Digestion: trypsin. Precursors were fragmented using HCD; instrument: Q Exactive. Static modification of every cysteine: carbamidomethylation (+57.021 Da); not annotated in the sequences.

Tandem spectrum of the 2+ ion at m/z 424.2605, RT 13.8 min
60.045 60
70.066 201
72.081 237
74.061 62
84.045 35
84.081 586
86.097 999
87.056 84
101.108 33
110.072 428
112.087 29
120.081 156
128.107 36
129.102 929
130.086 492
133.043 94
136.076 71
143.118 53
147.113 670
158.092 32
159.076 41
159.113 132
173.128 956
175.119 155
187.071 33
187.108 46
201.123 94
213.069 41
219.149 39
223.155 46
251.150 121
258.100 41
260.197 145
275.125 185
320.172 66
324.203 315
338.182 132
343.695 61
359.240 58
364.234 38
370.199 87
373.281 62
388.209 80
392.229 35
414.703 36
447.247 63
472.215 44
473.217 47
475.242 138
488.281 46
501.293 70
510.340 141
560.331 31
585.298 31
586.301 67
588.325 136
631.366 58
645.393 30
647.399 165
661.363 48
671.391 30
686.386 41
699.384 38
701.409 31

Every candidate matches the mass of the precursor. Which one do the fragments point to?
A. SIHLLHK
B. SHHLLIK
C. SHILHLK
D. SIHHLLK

Candidate D. Match counts for b and y ions: 7 for A, 6 for B, 6 for C and 11 for D.

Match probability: 0.98
Fragment annotation: {"y1 +K": 147.11, "y2 +L": 260.20, "y3 +L": 373.28, "y4 +H": 510.34, "y5 +H": 647.40, "y5^2+": 324.20, "b2 +SI": 201.12, "b3 +H": 338.18, "b4 +H": 475.24, "b5 +L": 588.33, "b6 +L": 701.41, "y1-H2O": 129.10, "y1-NH3": 130.09, "b3-H2O": 320.17, "a1": 60.05, "a2": 173.13, "a4": 447.25, "a5": 560.33, "internal-IH-CO": 223.16, "internal-IH": 251.15, "internal-HH": 275.13, "internal-HLL": 364.23, "internal-IHH": 388.21, "internal-IHHL": 501.29, "Imm-K-NH3": 84.08, "Imm-L/I": 86.10, "Imm-K": 101.11, "Imm-H": 110.07}